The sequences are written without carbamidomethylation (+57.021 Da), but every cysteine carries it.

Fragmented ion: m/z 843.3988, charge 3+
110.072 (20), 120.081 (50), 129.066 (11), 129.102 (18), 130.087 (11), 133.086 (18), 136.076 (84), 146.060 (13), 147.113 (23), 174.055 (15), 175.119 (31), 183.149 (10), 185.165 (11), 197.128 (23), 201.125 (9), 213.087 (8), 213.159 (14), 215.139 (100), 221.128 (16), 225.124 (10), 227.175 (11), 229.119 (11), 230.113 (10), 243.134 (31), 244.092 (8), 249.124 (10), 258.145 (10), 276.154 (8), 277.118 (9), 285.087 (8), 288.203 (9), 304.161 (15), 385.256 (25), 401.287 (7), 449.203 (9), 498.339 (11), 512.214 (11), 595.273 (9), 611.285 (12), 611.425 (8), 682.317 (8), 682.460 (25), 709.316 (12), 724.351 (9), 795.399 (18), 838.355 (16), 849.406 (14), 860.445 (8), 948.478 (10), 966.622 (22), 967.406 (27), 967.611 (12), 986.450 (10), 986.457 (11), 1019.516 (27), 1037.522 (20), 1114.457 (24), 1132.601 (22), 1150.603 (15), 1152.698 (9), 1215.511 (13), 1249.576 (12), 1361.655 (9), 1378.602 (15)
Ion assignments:
| m/z | ion |
|---|---|
| 147.113 | y(1)+ |
| 276.154 | y(2)+ |
| 595.273 | y(4)+ |
| 709.316 | y(5)+ |
| 838.355 | y(6)+ |
| 967.406 | y(7)+ |
| 1114.457 | y(8)+ |
| 1215.511 | y(9)+ |
| 243.134 | b(2)+ |
| 1037.522 | b(10)+ |
| 1150.603 | b(11)+ |
| 129.102 | y(1)-H2O+ |
| 130.087 | y(1)-NH3+ |
| 258.145 | y(2)-H2O+ |
| 449.203 | y(3)-NH3+ |
| 225.124 | b(2)-H2O+ |
| 849.406 | b(8)-H2O+ |
| 948.478 | b(9)-H2O+ |
| 1019.516 | b(10)-H2O+ |
| 1132.601 | b(11)-H2O+ |
| 215.139 | a(2)+ |
| 201.125 | internal ID-CO |
| 221.128 | internal TF-CO |
| 227.175 | internal II |
| 229.119 | internal ID |
| 244.092 | internal EN |
| 249.124 | internal TF |
| 277.118 | internal FE |
| 110.072 | H immonium |
| 120.081 | F immonium |
| 136.076 | Y immonium |
Sequence: EIIDSATHVALYTFEENEW[+3.9949]EK
Certainty: 90%
Molecular formula: C113H166N26O40; Monoisotopic mass: 2527.1755 Da; Bond coverage: 11 of 20; Residues the ladder does not order: E1-I2, I3-A10, E18-W19

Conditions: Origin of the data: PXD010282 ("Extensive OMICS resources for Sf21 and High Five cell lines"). The study covers Spodoptera frugiperda and Trichoplusia ni. Digested with trypsin. Note that fragments of known charge are reported as if singly charged.